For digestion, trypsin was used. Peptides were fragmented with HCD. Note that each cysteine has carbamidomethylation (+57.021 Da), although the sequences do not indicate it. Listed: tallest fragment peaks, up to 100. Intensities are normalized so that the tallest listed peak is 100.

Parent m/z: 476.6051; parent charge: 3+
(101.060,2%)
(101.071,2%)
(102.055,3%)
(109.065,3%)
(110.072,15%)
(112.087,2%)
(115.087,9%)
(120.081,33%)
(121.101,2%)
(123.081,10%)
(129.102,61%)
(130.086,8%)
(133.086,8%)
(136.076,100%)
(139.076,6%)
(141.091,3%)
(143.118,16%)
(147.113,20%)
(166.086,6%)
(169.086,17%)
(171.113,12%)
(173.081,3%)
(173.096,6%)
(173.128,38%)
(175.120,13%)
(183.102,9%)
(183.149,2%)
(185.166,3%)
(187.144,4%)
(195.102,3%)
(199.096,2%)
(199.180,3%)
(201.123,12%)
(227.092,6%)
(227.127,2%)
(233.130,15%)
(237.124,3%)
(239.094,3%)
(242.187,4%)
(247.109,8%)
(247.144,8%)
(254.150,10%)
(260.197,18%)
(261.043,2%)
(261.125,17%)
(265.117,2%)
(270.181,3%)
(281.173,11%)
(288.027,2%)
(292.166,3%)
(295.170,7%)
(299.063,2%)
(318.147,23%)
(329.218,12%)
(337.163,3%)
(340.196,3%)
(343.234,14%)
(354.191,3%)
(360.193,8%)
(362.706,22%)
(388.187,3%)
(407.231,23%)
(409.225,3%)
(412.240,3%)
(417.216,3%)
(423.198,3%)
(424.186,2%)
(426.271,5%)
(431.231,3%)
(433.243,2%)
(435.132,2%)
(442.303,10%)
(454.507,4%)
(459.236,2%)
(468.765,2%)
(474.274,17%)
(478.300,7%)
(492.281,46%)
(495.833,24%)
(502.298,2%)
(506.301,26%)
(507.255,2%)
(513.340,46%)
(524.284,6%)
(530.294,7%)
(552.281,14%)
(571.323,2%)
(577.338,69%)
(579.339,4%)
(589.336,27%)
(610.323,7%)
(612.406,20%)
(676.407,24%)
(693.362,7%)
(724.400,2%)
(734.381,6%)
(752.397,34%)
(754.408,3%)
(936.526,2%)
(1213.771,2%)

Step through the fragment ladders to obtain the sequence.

Neutral mass 1426.793 Da (precursor m/z 476.6051, 3+).

y ladder, starting at 19.018 for water plus a proton, read from the C-terminus:
y1 147.113: +128.095 = K
y2 260.197: +113.084 = L/I
y3 407.231: +147.034 = M(+15.99)
y4 506.301: +99.070 = V
y5 577.338: +71.037 = A
y6 676.407: +99.069 = V
y8 936.526: +260.119 = possibly L/I + M(+15.99), or P + Y
Subtract the last y ion from the whole peptide (MH+): 491.27 = an unread stretch

b series (read from the N-terminus; start 1.007, a proton):
b2 201.123: +200.116 = possibly L/I + S, or T + V
b3 329.218: +128.095 = K
b4 492.281: +163.063 = Y
b5 589.336: +97.055 = P
b6 752.397: +163.061 = Y

Combined: <gap 200.116>KYPYVAVM[Oxidation]LK. These steps give only the mass of each gap. L is written for L/I.

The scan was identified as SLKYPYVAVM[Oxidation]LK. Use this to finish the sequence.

Gap 200.116 -> SL (200.116)
Calculated mass 1426.789 Da; observed 1426.793 Da.

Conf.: 99%
Assigned peaks:
y(1)-18: 129.102
y(1)-17: 130.086
immonium Y: 136.076
internal VA-28: 143.118
y(1): 147.113
internal VA: 171.113
a(2): 173.128
b(2): 201.123
internal YP-28: 233.130
y(2)-18: 242.187
internal VM[Oxidation]: 247.109
y(2): 260.197
internal YP: 261.125
internal VAV: 270.181
internal KY: 292.166
b(5)^2: 295.170
internal AVM[Oxidation]: 318.147
b(3): 329.218
y(3)-64: 343.234
internal PYV: 360.193
y(3): 407.231
internal VAVM[Oxidation]: 417.216
internal YPY: 424.186
internal PYVA: 431.231
internal YVAV: 433.243
y(4)-64: 442.303
y(8)^2: 468.765
b(4)-18: 474.274
b(4): 492.281
internal LKYP: 502.298
y(4): 506.301
y(5)-64: 513.340
internal PYVAV: 530.294
internal KYPY: 552.281
b(5)-18: 571.323
y(5): 577.338
b(5): 589.336
y(6)-64: 612.406
y(6): 676.407
a(6): 724.400
b(6)-18: 734.381
b(6): 752.397
y(8): 936.526